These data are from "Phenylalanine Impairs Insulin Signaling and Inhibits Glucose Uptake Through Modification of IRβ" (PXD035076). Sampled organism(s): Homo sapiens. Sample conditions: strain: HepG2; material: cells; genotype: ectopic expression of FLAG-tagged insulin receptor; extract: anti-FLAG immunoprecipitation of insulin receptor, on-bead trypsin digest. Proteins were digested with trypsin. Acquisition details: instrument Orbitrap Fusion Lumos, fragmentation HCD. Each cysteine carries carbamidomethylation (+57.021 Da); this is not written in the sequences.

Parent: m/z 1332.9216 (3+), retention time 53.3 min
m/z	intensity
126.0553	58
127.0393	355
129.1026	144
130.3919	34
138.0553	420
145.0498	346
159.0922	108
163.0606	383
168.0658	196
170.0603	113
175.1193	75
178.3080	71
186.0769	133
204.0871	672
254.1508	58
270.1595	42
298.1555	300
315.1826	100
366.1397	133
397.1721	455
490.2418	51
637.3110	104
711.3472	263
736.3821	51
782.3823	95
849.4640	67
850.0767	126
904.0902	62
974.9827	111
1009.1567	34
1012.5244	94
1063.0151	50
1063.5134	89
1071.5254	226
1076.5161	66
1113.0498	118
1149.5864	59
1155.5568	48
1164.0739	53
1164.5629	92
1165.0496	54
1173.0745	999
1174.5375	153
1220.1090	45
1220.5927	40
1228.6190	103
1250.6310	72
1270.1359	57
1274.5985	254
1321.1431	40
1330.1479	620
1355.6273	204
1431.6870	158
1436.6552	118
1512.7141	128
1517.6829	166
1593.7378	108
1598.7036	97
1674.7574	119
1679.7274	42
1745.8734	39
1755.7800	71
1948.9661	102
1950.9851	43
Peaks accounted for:
138.0553 → HexNAc fragment oxonium
159.0922 → Imm-W
168.0658 → HexNAc-2H2O oxonium
175.1193 → y1
186.0769 → HexNAc-H2O oxonium
204.0871 → HexNAc oxonium
298.1555 → b2-NH3
315.1826 → b2
366.1397 → HexHexNAc oxonium
397.1721 → internal PPSD
490.2418 → y3
637.3110 → y4
711.3472 → b6
736.3821 → y5
849.4640 → y6
974.9827 → b17-H2O(2+)
1012.5244 → y7
1063.0151 → y18-NH3(2+)
1063.5134 → y18-NH3(2+)+i
1071.5254 → y18(2+)
1149.5864 → y8
1228.6190 → Y0(2+)
1250.6310 → y9
1330.1479 → Y1(2+)
1431.6870 → Y2(2+)
1512.7141 → Y3(2+)
1593.7378 → Y4(2+)
1745.8734 → y14
1948.9661 → b17-H2O
Plausible peptides: {"WKPPSDPNGN(+1540.53)ITHYLVFWER": "90%"}
Mods: an N-glycan of composition HexNAc2Hex7 on N10
Chemical formula: C174H258N32O75
Monoisotopic mass: 3995.7358 Da
Share of listed intensity explained: 51%
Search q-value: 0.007
Protein match: Insulin receptor (INSR, P06213)
Location: 642-661
Observed mass: 3995.743 Da